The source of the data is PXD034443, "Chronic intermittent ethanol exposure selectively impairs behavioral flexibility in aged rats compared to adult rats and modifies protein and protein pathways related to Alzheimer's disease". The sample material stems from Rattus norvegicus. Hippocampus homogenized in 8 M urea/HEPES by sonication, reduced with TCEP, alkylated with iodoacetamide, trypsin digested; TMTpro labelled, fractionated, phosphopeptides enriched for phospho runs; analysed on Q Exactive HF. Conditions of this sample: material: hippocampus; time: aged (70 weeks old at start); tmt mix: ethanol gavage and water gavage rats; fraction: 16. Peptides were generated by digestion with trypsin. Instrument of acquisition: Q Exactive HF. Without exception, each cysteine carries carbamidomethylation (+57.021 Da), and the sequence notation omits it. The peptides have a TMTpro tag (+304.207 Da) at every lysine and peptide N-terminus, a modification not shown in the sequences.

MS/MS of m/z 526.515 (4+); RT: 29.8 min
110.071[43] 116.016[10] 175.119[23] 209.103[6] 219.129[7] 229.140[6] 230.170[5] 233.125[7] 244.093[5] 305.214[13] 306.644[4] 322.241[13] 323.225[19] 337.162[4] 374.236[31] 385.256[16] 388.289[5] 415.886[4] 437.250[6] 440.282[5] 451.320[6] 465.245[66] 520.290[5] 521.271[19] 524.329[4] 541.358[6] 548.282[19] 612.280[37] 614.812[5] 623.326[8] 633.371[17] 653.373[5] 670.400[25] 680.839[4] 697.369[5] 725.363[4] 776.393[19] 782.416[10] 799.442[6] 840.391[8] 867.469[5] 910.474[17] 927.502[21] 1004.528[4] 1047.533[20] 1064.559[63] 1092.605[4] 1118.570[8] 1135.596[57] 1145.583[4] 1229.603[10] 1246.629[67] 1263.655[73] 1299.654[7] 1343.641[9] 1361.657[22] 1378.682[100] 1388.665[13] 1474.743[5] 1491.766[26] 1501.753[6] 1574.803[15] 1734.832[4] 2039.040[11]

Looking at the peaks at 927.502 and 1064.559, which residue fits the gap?
Observed difference: 137.057. Matching residue: histidine (H). Residue mass: 137.059.

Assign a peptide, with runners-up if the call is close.
CM(ox)IDQAHQEERPIR
Match confidence: confident, 99%

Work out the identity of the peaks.
y1 175.12; y3 385.26; y4 541.36; y5 670.40; y6 799.44; y7 927.50; y8 1064.56; y9 1135.60; y10 1263.66; y11 1378.68; y12 1491.77; b1 465.25; b2 612.28; b3 725.36; b4 840.39; y4-NH3 524.33; y5-NH3 653.37; y6-NH3 782.42; y7-NH3 910.47; y8-NH3 1047.53; y9-NH3 1118.57; y10-NH3 1246.63; y10-H2O++ 623.33; y11-NH3 1361.66; y11-H2O++ 680.84; y12-NH3 1474.74; y13-CH4SO 1574.80; b2-CH4SO 548.28; b4-CH4SO 776.39; a1 437.25; a3 697.37; int(AH) 209.10; int(DQ) 244.09; int(QAH) 337.16; H immonium 110.07; intact tag 305.21

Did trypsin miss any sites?
None were missed.